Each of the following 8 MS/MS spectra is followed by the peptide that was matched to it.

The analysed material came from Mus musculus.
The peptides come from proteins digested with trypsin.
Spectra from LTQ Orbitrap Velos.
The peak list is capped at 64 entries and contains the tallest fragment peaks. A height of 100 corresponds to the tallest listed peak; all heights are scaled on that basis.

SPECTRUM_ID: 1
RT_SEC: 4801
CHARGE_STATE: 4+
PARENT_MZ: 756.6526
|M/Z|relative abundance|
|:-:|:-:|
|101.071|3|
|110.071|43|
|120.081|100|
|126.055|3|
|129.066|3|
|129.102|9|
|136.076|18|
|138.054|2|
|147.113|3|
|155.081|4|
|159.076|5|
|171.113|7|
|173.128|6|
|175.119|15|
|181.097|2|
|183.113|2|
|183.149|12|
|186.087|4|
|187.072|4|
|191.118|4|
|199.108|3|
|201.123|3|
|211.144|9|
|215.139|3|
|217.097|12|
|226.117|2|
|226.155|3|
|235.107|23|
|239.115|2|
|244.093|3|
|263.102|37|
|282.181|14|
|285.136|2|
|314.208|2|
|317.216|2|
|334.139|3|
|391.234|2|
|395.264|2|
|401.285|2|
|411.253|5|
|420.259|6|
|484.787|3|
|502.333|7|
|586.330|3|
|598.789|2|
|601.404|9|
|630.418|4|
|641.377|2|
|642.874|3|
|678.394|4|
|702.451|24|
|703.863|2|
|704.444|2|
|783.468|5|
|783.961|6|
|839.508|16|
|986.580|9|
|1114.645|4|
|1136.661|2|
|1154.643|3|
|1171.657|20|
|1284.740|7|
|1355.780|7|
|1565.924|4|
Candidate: FDAGSGM[+15.9949]ATIRHPTPLALGQFHTVTLLR
Confidence: 95%
Assigned peaks:
101.071,immonium Q
110.071,immonium H
120.081,immonium F
129.066,int AG
159.076,int DA-28
171.113,int LG
173.128,int TV-28
175.119,y1
181.097,int PT-18
183.113,int TV-18
183.149,int PL-28
186.087,int GQ
187.072,int DA
199.108,int PT
201.123,int TV
211.144,int PL
215.139,int TI
235.107,a2
239.115,int HT
244.093,int DAG
263.102,b2
282.181,int PLA
285.136,int FH
314.208,int VTL
334.139,b3
395.264,int PLAL
401.285,y3
411.253,y7-18^2
420.259,y7^2
484.787,y8-18^2
502.333,y4
586.330,y10^2
601.404,y5
642.874,y11^2
678.394,y12^2
702.451,y6
783.468,y14^2
839.508,y7
986.580,y8
1114.645,y9
1154.643,y10-17
1171.657,y10
1284.740,y11
1355.780,y12
1565.924,y14

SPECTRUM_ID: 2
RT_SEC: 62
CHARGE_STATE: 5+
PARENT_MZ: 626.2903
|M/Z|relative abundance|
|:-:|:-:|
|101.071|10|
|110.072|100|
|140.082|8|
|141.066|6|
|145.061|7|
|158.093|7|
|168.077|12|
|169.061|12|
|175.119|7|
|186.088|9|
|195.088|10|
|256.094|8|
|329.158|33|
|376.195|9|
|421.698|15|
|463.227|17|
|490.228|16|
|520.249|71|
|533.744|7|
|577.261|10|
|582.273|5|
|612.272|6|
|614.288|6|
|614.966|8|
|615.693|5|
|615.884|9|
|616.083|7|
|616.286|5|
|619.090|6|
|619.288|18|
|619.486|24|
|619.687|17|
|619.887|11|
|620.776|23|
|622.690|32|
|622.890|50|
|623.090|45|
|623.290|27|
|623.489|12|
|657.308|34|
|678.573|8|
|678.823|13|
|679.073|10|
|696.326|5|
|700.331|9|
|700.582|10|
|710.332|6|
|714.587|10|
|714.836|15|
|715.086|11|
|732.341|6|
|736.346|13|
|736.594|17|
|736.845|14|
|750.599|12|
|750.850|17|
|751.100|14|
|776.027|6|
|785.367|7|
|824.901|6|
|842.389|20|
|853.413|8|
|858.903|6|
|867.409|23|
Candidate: QGSGSGQSPSRGRHGSGLGHSSSHGQHGSGSGR
Confidence: 90%
Assigned peaks:
101.071,a1
110.072,immonium H
145.061,int GS
158.093,a2
168.077,b2-18
169.061,b2-17
175.119,y1
186.088,b2
195.088,int HG
256.094,b3-17
329.158,y7^2
376.195,y4
421.698,y9^2
463.227,y5
490.228,y10^2
520.249,y6
533.744,y11^2
577.261,y12^2
620.776,y13^2
622.690,precursor-18^5
622.890,precursor-17^5
623.090,precursor-17^5 iso1
623.290,precursor-17^5 iso2
623.489,precursor-17^5 iso3
657.308,y7
700.331,y22^3
710.332,b15-17^2
785.367,y8
842.389,y9
867.409,b19-17^2

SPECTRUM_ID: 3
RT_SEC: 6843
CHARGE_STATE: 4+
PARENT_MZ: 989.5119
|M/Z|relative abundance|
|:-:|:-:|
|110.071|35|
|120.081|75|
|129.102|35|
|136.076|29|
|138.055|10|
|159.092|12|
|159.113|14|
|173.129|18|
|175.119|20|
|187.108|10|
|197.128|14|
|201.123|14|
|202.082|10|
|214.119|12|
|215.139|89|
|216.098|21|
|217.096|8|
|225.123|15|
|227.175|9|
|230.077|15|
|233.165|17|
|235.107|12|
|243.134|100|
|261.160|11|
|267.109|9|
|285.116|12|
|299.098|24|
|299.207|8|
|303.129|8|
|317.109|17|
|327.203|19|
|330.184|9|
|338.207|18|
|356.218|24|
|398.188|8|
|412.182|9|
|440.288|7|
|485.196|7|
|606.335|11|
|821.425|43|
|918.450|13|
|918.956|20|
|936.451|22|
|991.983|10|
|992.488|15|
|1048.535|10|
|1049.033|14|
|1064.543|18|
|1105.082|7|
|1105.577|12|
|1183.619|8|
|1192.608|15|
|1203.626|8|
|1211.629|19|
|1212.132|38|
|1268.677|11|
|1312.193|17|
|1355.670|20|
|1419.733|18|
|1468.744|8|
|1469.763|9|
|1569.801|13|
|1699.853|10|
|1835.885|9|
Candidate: ELLFSVDNSISQSIGGVILFHETLYQKDSQGNLFR
Confidence: 99%
Assigned peaks:
110.071,immonium H
120.081,immonium F
136.076,immonium Y
159.113,int SV-28
173.129,int SI-28
175.119,y1
187.108,int SV
201.123,int SI
202.082,int NS
214.119,int GGV
215.139,a2
216.098,int SQ
217.096,int FS-18
225.123,b2-18
227.175,int LL
230.077,int DN
233.165,int LF-28
235.107,int FS
243.134,b2
261.160,int LF
267.109,int HE
285.116,int SQS-18
299.098,int DNS-18
303.129,int SQS
317.109,int DNS
327.203,int IGGV
338.207,b3-18
356.218,b3
606.335,y5
821.425,y7
918.450,b8
936.451,y8
991.983,y16^2
992.488,y16^2 iso1
1048.535,y17^2
1049.033,y17^2 iso1
1064.543,y9
1105.082,y18^2
1105.577,y18^2 iso1
1192.608,y10
1211.629,y21^2
1212.132,y21^2 iso1
1355.670,y11
1468.744,y12
1569.801,y13
1835.885,y15

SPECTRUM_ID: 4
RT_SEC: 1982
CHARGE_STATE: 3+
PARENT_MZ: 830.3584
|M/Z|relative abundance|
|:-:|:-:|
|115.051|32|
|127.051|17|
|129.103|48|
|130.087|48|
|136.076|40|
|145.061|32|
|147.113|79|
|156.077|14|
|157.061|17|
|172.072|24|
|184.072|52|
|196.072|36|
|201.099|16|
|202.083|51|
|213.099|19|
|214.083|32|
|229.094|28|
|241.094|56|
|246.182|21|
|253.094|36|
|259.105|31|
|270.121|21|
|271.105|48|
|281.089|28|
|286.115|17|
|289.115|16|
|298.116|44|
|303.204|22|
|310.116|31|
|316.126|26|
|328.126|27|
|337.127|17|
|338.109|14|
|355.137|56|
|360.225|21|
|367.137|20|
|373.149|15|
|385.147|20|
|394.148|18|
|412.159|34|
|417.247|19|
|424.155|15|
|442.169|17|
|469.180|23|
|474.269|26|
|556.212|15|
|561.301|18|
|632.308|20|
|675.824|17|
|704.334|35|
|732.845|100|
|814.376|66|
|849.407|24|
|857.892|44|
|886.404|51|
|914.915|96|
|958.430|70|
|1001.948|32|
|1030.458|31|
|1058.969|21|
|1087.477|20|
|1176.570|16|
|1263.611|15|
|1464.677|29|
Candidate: GGSGGGGGSSGGSYGGSSGGGRGGSSSGGGGVK
Confidence: 99%
Assigned peaks:
115.051,b2
127.051,int GS-18
129.103,y1-18
130.087,y1-17
136.076,immonium Y
145.061,int GS
147.113,y1
172.072,int GGG
184.072,b3-18
202.083,b3
229.094,int GGGG
241.094,b4-18
246.182,y2
259.105,b4
289.115,int GGSS
298.116,b5-18
303.204,y3
316.126,b5
355.137,b6-18
360.225,y4
373.149,b6
412.159,b7-18
417.247,y5
469.180,b8-18
474.269,y6
556.212,b9-18
561.301,y7
632.308,y16^2
675.824,y17^2
704.334,y18^2
732.845,y19^2
814.376,y20^2
849.407,y11
857.892,y21^2
886.404,y22^2
914.915,y23^2
958.430,y24^2
1001.948,y25^2
1030.458,y26^2
1058.969,y27^2
1087.477,y28^2
1176.570,y15
1263.611,y16
1464.677,y19

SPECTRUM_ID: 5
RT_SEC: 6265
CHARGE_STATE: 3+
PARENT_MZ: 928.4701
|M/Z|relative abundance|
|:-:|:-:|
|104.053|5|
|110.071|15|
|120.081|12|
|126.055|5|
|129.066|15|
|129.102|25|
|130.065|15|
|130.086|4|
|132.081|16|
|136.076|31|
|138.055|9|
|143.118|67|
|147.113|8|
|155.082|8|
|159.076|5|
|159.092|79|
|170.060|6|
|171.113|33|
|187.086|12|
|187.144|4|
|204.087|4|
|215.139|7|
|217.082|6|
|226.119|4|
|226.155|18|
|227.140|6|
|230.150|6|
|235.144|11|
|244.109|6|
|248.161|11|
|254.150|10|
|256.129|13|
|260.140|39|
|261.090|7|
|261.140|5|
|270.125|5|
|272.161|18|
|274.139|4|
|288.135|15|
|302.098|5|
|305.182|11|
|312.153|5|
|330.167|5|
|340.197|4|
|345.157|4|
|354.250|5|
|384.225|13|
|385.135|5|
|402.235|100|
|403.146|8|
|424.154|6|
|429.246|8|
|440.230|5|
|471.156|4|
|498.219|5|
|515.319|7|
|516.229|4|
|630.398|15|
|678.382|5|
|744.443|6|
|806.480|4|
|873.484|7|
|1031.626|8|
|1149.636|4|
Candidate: GITWGEDTLMEYLENPKKYIPGTK
Confidence: 90%
Assigned peaks:
104.053,immonium M
129.102,y1-18
130.086,y1-17
136.076,immonium Y
143.118,a2
147.113,y1
155.082,int PG
159.076,int GT
159.092,immonium W
171.113,b2
187.144,int IT-28
215.139,int IT
217.082,int DT
226.155,int PK
230.150,y2-18
244.109,int WG
248.161,y2
254.150,b3-18
256.129,int PGT
260.140,int TW-28
261.090,int ME
270.125,int TW-18
272.161,b3
288.135,int TW
302.098,int GED
305.182,y3
312.153,int DTL-18
330.167,int DTL
340.197,int NPK
345.157,int TWG
354.250,int PKK
384.225,y4-18
402.235,y4
403.146,int GEDT
424.154,int MEY
440.230,b4-18
515.319,y5
630.398,int PKKYI
678.382,y6
806.480,y7
1031.626,y9

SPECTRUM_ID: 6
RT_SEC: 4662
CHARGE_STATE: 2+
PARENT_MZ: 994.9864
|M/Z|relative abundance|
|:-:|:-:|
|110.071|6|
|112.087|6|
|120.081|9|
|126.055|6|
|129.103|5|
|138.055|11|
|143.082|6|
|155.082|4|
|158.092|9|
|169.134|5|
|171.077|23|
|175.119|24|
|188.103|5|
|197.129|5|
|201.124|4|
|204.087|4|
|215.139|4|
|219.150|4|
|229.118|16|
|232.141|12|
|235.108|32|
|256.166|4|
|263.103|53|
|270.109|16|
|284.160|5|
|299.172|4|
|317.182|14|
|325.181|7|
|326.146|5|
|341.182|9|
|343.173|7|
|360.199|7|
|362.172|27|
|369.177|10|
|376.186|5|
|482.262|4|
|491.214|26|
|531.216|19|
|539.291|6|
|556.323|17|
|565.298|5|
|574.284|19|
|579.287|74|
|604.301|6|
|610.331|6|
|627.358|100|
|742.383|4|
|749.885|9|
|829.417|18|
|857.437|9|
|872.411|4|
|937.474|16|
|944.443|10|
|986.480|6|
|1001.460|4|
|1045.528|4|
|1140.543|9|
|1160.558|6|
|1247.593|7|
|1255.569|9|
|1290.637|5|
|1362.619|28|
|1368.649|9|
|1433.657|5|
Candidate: DFVEILDGRDSDAPVQGR
Confidence: 99%
Assigned peaks:
112.087,immonium R-17
120.081,immonium F
158.092,y1-17
169.134,int PV-28
175.119,y1
197.129,int PV
201.124,int VE-28
229.118,int VE
232.141,y2
235.108,a2
263.103,b2
343.173,y3-17
360.199,y3
362.172,b3
376.186,int FVE
491.214,b4
539.291,y5-17
556.323,y5
579.287,y11^2
604.301,b5
610.331,y6-17
627.358,y6
742.383,y7
749.885,y14^2
829.417,y8
937.474,y17^2
944.443,y9
986.480,precursor-17^2
1045.528,b9
1140.543,y11-17
1160.558,b10
1247.593,b11
1255.569,y12-17
1362.619,b12
1368.649,y13-17
1433.657,b13

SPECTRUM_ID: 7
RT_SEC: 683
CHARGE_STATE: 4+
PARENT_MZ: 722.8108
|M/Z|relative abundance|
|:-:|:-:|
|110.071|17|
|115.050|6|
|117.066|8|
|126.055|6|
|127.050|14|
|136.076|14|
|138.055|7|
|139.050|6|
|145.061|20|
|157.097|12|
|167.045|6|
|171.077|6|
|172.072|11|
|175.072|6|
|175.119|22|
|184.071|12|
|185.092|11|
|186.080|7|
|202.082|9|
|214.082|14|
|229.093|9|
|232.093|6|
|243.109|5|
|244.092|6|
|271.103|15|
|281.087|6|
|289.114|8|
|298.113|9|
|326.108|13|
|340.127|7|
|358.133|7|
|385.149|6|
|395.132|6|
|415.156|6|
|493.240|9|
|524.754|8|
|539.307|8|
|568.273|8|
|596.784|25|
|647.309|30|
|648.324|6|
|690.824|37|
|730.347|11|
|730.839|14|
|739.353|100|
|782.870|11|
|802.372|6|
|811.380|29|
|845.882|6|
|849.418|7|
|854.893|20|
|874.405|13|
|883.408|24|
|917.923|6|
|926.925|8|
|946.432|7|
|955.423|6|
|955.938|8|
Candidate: GGGGNSSSSGSGSGSGSGSPSTGSSGSSSSPGARR
Confidence: 90%
Assigned peaks:
115.050,b2
117.066,int SG-28
127.050,int SG-18
145.061,int SG
157.097,int SP-28
172.072,b3
175.072,int SS
175.119,y1
184.071,int NS-18
185.092,int SP
202.082,int NS
214.082,int SSG-18
229.093,b4
232.093,int SSG
271.103,int NSS-18
289.114,int NSS
326.108,b5-17
493.240,y16^3
524.754,y11^2
539.307,y5-17
568.273,y12^2
596.784,y13^2
647.309,y14^2
690.824,y15^2
730.347,y16-18^2
730.839,y16-17^2
739.353,y16^2
782.870,y17^2
802.372,y18-18^2
811.380,y18^2
845.882,y19-18^2
854.893,y19^2
874.405,y20-18^2
883.408,y20^2
917.923,y21-18^2
926.925,y21^2
946.432,y22-18^2
955.423,y22^2

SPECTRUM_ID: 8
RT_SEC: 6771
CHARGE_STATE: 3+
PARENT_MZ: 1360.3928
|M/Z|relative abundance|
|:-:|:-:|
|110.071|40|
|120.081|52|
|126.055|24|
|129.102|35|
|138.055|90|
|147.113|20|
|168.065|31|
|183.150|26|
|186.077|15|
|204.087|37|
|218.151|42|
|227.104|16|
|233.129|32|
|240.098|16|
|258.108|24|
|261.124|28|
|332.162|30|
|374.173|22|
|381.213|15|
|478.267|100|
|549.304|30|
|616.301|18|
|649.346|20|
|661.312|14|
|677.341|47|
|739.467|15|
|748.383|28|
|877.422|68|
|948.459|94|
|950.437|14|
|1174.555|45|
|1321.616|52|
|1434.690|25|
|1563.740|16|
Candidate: [-17.0265]-QFAPIHAEAPEFIEMSVEQEILVTGIKVVDLLAPYAK
Confidence: 90%
Assigned peaks:
110.071,immonium H
120.081,immonium F
129.102,y1-18
147.113,y1
218.151,y2
227.104,int PE
233.129,int PY-28
240.098,int EQ-18
258.108,int EQ
261.124,int PY
332.162,int APY
374.173,int PEF
381.213,y3
478.267,y4
549.304,y5
616.301,int PEFIE
649.346,a6
661.312,b12^2
677.341,b6
748.383,b7
877.422,b8
948.459,b9
1174.555,b11
1321.616,b12
1563.740,b14